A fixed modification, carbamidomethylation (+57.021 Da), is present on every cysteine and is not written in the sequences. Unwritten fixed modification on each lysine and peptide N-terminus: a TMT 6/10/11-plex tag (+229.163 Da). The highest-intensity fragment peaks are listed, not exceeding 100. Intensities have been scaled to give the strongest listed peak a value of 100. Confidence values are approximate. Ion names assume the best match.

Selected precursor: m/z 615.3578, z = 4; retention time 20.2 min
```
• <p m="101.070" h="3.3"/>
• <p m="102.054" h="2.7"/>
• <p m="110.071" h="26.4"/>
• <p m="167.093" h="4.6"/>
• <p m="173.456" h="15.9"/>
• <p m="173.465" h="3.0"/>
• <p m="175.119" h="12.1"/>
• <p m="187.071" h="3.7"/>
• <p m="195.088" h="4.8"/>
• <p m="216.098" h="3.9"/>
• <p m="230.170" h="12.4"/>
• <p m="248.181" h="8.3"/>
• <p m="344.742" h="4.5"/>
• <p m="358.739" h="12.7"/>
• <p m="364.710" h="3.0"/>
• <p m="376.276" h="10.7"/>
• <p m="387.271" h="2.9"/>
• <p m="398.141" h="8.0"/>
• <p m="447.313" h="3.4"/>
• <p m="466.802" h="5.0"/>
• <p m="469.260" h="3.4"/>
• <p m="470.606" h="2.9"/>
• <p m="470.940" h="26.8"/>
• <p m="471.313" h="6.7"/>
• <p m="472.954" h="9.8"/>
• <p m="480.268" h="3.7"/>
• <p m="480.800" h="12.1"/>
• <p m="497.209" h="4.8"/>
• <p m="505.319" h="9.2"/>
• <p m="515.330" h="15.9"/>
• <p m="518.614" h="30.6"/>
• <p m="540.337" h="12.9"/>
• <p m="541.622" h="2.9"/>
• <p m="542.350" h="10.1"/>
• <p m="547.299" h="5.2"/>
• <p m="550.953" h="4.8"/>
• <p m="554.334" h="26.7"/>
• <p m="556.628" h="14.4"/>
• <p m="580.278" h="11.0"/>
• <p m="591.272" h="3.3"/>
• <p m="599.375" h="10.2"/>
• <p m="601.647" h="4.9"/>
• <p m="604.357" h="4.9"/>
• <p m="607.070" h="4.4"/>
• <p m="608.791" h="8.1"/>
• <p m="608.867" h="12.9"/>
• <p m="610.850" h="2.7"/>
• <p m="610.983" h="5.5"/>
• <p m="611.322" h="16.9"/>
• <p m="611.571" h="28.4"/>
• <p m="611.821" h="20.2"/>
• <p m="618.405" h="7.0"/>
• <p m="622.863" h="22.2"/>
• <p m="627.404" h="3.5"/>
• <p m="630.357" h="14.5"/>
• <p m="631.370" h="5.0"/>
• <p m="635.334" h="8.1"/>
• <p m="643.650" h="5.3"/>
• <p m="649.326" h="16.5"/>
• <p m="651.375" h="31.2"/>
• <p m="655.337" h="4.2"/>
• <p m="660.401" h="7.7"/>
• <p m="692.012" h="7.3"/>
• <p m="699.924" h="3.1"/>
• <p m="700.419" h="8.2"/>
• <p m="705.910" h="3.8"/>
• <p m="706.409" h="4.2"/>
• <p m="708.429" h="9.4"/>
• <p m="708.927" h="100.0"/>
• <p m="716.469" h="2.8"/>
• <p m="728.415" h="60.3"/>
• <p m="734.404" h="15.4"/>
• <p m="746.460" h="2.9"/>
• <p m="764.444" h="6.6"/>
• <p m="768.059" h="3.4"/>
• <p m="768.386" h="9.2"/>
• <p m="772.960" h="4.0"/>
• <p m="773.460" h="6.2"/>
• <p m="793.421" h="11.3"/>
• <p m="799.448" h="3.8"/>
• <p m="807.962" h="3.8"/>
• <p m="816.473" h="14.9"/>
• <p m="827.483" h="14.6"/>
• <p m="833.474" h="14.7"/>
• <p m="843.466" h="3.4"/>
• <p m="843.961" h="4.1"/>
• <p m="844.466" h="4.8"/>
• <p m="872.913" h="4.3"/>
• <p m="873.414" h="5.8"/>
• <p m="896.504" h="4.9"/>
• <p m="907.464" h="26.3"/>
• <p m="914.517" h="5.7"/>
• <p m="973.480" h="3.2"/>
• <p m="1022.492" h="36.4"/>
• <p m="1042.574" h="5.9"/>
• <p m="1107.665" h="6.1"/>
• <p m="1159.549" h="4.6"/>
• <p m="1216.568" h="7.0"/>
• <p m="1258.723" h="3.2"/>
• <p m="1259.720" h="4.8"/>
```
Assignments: imm. Q 101.070; imm. E 102.054; tag ion 230.170; y(1) 376.276; b(2) 471.313; y(8)+++ 472.954; y(2) 505.319; b(3) 542.350; b(4) 599.375; p-H2O++++ 610.850; y(3) 618.405; y(7)++ 660.401; y(8)-H2O++ 699.924; y(8)-NH3++ 700.419; y(8)++ 708.927; b(5) 728.415; y(4) 746.460; y(9)-NH3++ 764.444; y(9)++ 772.960; y(9)++ isotope 773.460; internal PSKEQ 799.448; y(10)-NH3++ 807.962; y(10)++ 816.473; b(6) 827.483; b(7)-H2O 896.504; b(7) 914.517; b(8) 1042.574
Sequence: IQAGEVSQPSKEQLEK (prob. 99%)
Modified residues: only the fixed ones | Chemical formula: C99[13C]12H187N24[15N]3O34 | Monoisotopic mass: 2457.4047 Da | Precursor mass error: -1.1 ppm | Explained intensity: 32% | Order not fixed by the main ion series: I1-Q2, S10-E12
Probable co-eluting peptide: KEPFFHGHDNYDQLVR [z=4] - y(1) 175.119; y(3) 387.271; y(4) 515.330; y(5) 630.357; b(2) 716.469; y(6) 793.421; y(7) 907.464; y(8) 1022.492; b(5) 1107.665; y(9) 1159.549; y(10) 1216.568

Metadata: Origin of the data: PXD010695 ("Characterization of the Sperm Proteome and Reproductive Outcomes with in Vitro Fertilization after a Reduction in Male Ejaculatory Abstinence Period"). The sample under study is from Homo sapiens. Experimental condition: material: sperm from semen; clinical group: normal. Protease for the digest: trypsin. Data were collected with HCD fragmentation on Orbitrap Fusion.